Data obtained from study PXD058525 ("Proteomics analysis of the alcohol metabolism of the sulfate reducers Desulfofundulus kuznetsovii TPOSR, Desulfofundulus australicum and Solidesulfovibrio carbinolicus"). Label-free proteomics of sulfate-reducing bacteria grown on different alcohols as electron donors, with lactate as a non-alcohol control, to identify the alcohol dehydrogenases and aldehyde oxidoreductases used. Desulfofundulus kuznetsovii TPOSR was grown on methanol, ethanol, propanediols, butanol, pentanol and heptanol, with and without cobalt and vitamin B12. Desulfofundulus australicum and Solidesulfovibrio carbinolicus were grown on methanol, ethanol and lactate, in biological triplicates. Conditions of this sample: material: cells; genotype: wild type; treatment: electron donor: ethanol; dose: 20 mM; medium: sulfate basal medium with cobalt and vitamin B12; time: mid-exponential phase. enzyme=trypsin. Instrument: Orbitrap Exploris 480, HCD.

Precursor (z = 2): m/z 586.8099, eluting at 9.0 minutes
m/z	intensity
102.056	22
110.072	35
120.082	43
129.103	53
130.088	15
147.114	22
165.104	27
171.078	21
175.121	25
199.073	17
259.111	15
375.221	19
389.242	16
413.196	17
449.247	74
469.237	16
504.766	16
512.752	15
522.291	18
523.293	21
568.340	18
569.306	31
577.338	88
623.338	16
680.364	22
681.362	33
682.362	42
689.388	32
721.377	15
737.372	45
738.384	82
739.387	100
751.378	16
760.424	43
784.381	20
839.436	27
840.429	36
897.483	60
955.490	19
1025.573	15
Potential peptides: {"FQHATAQLEK": "near certain, 99%"}
Mods: none | Calculated mass: 1171.5986 Da | Intensity explained: 38% | From protein: Large ribosomal subunit protein uL29 (rpmC, A0A4P6HN06) | Position in protein: 30-39 | Precursor neutral mass: 1171.605 Da | Residues whose order the peaks leave open: F1-Q2, T5-Q7, L8-E9
Annotation:
m/z 147.114: y1
m/z 389.242: y3
m/z 689.388: y6
m/z 760.424: y7
m/z 897.483: y8
m/z 449.247: y8^2
m/z 413.196: b3
m/z 784.381: b7
m/z 129.103: y1-H2O
m/z 130.088: y1-NH3
m/z 504.766: y9-NH3^2
m/z 259.111: b2-NH3
m/z 102.056: imm E
m/z 110.072: imm H
m/z 120.082: imm F